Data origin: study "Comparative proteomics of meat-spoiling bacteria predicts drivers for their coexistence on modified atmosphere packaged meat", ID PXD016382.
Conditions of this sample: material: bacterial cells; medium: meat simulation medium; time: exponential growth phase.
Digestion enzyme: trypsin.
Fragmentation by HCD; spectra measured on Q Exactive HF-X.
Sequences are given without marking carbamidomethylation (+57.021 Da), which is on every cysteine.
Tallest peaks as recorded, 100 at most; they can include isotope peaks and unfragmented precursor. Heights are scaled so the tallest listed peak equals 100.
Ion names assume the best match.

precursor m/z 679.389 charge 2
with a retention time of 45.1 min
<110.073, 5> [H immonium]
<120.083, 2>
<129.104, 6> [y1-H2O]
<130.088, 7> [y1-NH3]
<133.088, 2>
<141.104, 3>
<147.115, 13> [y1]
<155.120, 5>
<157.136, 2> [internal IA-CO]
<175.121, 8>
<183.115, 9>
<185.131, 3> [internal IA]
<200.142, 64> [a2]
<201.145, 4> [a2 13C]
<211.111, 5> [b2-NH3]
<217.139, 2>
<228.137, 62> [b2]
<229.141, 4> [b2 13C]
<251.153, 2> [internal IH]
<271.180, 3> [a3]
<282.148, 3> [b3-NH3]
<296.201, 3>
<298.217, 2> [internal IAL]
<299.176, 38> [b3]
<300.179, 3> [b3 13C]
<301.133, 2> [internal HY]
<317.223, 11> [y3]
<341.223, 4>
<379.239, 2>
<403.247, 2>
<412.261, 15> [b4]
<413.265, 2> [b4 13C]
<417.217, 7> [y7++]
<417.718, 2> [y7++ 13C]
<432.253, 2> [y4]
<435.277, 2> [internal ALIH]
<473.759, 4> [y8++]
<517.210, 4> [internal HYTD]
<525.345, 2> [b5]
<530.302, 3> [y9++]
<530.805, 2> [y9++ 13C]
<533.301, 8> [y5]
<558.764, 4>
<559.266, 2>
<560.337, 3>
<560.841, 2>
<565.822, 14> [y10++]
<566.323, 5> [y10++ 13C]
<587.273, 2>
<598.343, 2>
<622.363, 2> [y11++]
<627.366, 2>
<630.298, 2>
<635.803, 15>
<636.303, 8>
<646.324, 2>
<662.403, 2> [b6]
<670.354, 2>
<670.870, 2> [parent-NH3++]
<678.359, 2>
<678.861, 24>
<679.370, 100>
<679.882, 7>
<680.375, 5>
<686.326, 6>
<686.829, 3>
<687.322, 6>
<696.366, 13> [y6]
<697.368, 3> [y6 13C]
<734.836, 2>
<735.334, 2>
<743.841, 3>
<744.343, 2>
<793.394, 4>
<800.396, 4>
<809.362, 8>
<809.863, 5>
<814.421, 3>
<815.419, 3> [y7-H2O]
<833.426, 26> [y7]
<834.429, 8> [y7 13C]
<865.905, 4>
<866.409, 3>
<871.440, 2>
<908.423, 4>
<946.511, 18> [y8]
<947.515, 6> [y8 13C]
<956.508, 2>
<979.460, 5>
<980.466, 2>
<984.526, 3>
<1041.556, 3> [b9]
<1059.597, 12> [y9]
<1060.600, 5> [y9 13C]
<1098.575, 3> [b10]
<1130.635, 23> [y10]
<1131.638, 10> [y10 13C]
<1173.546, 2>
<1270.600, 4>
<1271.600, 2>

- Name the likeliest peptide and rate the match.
  NIALIHYTDGIK
Posterior probability: 0.99

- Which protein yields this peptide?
  Large ribosomal subunit protein uL2 (rplB, A0A2R7ZTP0, Carnobacterium divergens), residues 90 to 101; number of other genes with the same peptide: 1.

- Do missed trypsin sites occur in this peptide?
  No, none.

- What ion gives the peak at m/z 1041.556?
  m/z: 1041.556 | Ion: b9 | Description: the first 9 residues (NIALIHYTD), charge 1+

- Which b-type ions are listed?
  b2, b3, b4, b5, b6, b9 and b10.